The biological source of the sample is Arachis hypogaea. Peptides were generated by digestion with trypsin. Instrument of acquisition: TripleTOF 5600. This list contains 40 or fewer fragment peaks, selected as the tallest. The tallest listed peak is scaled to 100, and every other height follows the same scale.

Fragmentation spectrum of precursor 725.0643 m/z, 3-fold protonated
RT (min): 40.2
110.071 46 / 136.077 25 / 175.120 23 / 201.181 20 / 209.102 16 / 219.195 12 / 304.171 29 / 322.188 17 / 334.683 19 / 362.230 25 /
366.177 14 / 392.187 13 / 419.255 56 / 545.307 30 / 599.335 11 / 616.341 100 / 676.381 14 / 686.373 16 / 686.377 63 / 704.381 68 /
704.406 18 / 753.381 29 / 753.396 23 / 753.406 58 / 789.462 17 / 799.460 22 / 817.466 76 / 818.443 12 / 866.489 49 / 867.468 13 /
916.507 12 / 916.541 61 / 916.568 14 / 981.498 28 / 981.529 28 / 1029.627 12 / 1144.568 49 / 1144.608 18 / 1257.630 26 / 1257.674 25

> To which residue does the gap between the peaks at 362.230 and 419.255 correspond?
The peaks are 57.025 apart, matching glycine (G) with residue mass 57.021.

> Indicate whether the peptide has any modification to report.
Affirmative: an iTRAQ 8-plex tag on the N-terminus.

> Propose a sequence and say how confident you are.
(itraq8)-GGPTSLVIYDIHALQER
Estimated confidence: 0.99

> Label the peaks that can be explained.
616.341 y5, 817.466 b6, 704.381 b5, 686.377 b5-H2O, 916.541 b7, 419.255 b2, 1144.568 y9, 866.489 y7, 110.071 imm(H), 545.307 y4, 981.498 y8, 136.077 imm(Y), 1257.674 y10, 362.230 b1, 753.396 y6, 175.120 y1, 799.460 b6-H2O, 322.188 internal IHA, 209.102 internal HA, 366.177 internal DIH, 1029.627 b8, 599.335 b4-H2O